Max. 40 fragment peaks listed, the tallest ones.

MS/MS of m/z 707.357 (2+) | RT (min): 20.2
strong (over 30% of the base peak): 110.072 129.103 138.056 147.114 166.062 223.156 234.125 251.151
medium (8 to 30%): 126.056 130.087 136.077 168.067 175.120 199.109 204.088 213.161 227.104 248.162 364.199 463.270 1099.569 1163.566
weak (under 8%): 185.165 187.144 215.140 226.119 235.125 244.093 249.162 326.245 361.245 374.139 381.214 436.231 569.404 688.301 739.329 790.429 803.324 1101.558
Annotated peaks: 147.114: y1 +K; 248.162: y2 +T; 361.245: y3 +L; 790.429: y7; 1163.566: y10 +PEM(+15.99); 251.151: b2 +LH; 129.103: y1-H2O; 130.087: y1-NH3; 1099.569: y10-CH4SO; 223.156: a2; 187.144: int(LT-CO); 199.109: int(PE-CO); 215.140: int(LT); 227.104: int(PE); 374.139: int(PEM(+15.99)); 688.301: int(PEM(+15.99)SNL); 110.072: imm(H)
Putative peptide: LHPEM(+15.99)SNLDLTK
Confidence: 90%
Elemental formula: C60H100N16O21S; Matched intensity: 57%; Bond coverage: 5 of 11; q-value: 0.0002; Source protein: Nucleolar transcription factor 1 (UBTF, P17480); Position in protein: 133-144; Organism: Homo sapiens; Observed mass: 1412.699 Da

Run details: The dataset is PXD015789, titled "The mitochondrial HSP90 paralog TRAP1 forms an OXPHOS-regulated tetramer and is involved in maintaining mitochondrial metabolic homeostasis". Sample organism: Homo sapiens. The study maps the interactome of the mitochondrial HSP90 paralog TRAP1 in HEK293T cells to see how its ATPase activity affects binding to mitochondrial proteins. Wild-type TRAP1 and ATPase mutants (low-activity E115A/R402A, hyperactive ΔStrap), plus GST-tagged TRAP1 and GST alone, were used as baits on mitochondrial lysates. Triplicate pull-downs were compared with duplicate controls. Recorded for this sample: strain: HEK293T; material: mitochondrial lysate pull-down; treatment: bait: TRAP1 wild type. The digesting enzyme was trypsin. MS2 spectra: HCD, acquired on Q Exactive.